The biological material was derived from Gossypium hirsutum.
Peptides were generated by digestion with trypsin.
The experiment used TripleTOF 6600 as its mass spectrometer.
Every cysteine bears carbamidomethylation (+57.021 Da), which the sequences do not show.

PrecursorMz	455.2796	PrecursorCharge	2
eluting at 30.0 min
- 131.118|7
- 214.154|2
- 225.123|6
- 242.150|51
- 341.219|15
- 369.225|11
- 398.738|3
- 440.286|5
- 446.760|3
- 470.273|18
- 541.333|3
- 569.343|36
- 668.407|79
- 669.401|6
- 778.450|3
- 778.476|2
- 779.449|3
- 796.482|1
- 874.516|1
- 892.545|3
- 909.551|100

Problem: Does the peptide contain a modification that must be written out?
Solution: Modifications to report: none.

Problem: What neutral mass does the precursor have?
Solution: Multiplying (m/z − 1.00728) by 2 gives a neutral mass of 908.545 Da.

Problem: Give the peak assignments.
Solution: y3 +PPR 369.225; y4 +T 470.273; y5 +V 569.343; y6 +V 668.407; y7(2+) +Q 398.738; b2 +LQ 242.150; b3 +V 341.219; b4 +V 440.286; b5 +T 541.333; y7-18 778.450; y7-17 779.449; b2-17 225.123; a2 214.154; p-17(2+) 446.760; p 909.551

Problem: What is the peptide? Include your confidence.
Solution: LQVVTPPR
Confidence in the match: secure, 99%
Lower-ranked matches: n/a

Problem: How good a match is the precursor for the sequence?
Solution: Referenced to the computed m/z of 455.2795, the error is +0.3 ppm.